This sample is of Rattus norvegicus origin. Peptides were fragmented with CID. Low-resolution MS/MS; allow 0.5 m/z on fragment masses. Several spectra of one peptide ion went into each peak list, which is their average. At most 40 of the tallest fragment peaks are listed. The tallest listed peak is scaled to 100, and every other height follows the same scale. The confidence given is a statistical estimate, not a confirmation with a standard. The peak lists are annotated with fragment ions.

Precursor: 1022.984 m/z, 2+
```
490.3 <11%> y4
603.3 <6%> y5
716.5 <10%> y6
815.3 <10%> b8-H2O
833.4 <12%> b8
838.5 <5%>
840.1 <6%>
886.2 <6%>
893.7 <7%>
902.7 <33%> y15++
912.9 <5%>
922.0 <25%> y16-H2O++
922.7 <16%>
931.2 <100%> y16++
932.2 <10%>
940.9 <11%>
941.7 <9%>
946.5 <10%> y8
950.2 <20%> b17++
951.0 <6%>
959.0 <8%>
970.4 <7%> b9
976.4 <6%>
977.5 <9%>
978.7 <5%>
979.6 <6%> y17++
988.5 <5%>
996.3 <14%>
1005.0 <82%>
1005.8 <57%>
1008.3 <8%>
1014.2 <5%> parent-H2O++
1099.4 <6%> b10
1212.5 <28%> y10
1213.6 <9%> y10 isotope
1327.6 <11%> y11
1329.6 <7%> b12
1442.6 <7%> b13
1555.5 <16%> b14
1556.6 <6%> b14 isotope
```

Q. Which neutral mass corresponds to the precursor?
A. Subtract 1.00728 from the m/z and multiply the result by 2: 2043.953 Da.

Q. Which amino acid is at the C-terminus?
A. It is lysine (K).

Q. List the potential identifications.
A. SPGSTC(cam)KDHETELLSQQK, confident

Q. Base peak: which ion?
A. m/z 931.2: y16++, the last 16 residues (GSTCKDHETELLSQQK), charge 2+.